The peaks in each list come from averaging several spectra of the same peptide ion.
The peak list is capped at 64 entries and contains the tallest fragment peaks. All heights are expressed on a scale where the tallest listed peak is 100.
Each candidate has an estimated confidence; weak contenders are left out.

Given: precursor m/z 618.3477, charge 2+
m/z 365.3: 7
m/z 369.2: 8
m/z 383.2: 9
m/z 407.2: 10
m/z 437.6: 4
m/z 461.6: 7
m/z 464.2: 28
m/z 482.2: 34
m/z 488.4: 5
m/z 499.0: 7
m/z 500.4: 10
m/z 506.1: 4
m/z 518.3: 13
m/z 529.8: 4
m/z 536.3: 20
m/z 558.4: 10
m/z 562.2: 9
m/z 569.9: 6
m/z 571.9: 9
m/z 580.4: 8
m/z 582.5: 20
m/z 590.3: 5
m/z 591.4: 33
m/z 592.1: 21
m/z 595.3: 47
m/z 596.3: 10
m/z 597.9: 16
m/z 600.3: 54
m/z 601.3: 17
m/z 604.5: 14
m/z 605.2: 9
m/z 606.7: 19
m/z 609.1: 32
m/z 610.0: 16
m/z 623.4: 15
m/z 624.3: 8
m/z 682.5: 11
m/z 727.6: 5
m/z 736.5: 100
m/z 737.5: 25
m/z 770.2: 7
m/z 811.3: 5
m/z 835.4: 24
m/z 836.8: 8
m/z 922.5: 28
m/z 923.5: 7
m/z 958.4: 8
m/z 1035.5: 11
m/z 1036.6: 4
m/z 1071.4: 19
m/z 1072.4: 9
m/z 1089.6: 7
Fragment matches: 407.2 [y3 +FLK]; 536.3 [y4 +E]; 623.4 [y5 +S]; 736.5 [y6 +I]; 835.4 [y7 +V]; 922.5 [y8 +S]; 1035.5 [y9 +L]; 500.4 [b5]; 383.2 [b4-H2O]; 482.2 [b5-H2O]; 595.3 [b6-H2O]; 682.5 [b7-H2O]; 811.3 [b8-H2O]; 958.4 [b9-H2O]; 518.3 [y4-H2O or y9(2+)]; 609.1 [parent-H2O(2+)]; 596.3 [b6-H2O M+1]; 624.3 [y5 M+1]; 737.5 [y6 M+1]; 923.5 [y8 M+1]; 1036.6 [y9 M+1]
Proposed sequence: EALSVISEFLK
Match probability: 99%
Chemical formula: C57H94N12O18; Calculated monoisotopic mass: 1234.6809 Da; Matched intensity: 52%; Bonds covered: 7 of 10; Residues whose order the peaks leave open: E1-A2, F9-K11

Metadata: The sample analysed here came from Schizosaccharomyces pombe. Fragmentation was carried out by CID. The fragment scans are low resolution (about ±0.5 m/z).